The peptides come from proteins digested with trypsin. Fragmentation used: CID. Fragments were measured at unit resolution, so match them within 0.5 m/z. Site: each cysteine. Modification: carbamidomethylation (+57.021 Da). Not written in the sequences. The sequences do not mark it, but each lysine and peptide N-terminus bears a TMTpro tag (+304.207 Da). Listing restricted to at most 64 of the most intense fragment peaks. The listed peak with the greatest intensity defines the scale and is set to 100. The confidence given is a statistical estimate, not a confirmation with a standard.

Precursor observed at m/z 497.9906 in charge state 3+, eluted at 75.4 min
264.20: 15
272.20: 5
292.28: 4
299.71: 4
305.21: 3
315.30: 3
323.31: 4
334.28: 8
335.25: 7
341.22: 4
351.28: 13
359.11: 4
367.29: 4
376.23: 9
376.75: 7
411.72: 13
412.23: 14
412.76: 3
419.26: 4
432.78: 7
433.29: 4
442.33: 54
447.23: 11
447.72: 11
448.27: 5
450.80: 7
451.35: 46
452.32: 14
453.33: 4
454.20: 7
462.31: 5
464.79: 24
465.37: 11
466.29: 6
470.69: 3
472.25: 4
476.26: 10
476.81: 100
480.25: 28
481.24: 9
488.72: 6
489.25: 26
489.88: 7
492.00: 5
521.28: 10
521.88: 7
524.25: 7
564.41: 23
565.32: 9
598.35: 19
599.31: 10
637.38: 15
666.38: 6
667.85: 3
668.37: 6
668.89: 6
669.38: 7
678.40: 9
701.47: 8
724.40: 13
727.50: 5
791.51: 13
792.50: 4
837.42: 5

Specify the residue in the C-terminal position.
The residue is lysine (K).

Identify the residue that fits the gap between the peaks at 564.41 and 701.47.
Gap 137.06: histidine (H), residue mass 137.06.

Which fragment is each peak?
{"451.35": "y(1)+", "564.41": "y(2)+", "701.47": "y(3)+", "351.28": "y(3)++", "678.40": "b(3)+", "791.51": "b(4)+", "521.28": "b(6)++", "464.79": "b(5)++ or y(5)++", "452.32": "y(1)+ iso1", "792.50": "b(4)+ iso1"}

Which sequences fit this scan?
LM[Oxidation]LLHIK
Certainty: strong, 95%

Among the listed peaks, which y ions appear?
y1, y2 and y3.

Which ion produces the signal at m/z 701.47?
The peak at m/z 701.47 belongs to y(3)+, i.e. the last 3 residues (HIK), charge 1+.